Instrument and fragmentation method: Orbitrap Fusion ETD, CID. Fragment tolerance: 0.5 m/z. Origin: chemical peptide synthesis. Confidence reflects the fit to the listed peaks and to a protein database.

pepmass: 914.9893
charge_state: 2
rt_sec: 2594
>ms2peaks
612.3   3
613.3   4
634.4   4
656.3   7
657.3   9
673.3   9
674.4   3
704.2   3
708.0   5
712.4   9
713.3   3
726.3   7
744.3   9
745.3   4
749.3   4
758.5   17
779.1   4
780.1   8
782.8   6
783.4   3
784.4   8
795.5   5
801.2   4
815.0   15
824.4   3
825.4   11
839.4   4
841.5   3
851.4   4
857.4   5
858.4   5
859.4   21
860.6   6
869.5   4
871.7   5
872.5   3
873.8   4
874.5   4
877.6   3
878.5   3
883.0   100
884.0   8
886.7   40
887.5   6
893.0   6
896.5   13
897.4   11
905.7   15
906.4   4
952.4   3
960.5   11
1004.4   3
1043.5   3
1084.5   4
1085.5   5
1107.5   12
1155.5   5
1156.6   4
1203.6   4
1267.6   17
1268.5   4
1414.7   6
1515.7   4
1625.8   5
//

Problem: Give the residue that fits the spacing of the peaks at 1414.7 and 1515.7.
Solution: Between the peaks lies a gap of 101.0, matching threonine (T), for which the residue mass is 101.0.

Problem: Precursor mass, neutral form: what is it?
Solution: 1827.964 Da, from (m/z − 1.00728) × 2.

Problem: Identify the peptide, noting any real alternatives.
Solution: TVITFC(+57.02)FTPKLM(+15.99)AVGK (confidence 99%)

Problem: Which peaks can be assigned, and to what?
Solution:
859.4  y_8
758.5  y_13^2
1267.6  y_11
815.0  y_14^2
905.7  precursor-18^2
1107.5  y_10
960.5  y_9
744.3  y_7-18
860.6  y_8 isotope
1414.7  y_12
1625.8  b_14
1268.5  y_11 isotope
1515.7  y_13
851.4  b_7-18
704.2  b_6-18
952.4  b_8-18

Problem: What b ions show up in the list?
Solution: b14.